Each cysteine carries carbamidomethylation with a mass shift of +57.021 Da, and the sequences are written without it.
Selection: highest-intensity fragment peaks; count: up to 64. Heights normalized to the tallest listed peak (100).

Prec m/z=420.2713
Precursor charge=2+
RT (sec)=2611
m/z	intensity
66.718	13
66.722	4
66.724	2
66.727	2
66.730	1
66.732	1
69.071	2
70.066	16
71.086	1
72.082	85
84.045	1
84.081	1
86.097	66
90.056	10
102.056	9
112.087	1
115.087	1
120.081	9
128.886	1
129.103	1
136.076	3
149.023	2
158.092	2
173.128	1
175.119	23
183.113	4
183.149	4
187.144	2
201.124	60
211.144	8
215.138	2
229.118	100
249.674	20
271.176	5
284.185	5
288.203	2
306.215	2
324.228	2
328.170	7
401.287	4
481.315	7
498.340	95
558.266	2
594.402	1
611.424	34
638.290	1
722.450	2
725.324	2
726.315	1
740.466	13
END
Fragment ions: 175.119: y1; 288.203: y2; 401.287: y3; 498.340: y4; 249.674: y4 2+; 611.424: y5; 306.215: y5 2+; 740.466: y6; 229.118: b2; 158.092: y1-NH3; 271.176: y2-NH3; 481.315: y4-NH3; 594.402: y5-NH3; 722.450: y6-H2O; 201.124: a2; 183.149: LP-CO internal; 211.144: LP internal; 324.228: LPL internal; 70.066: immonium P; 72.082: immonium V; 84.045: immonium E-H2O; 86.097: immonium L/I; 102.056: immonium E; 112.087: immonium R-NH3
Best match: VELPLLR (favoured); or VEIPLLR (outside chance)

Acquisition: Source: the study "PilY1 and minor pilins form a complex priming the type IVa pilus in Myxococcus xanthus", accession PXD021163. In terms of species, the sample is from Myxococcus xanthus DK 1622. Experimental condition: strain: DK1622 derivative. The proteins underwent trypsin digestion. Measured on Q Exactive.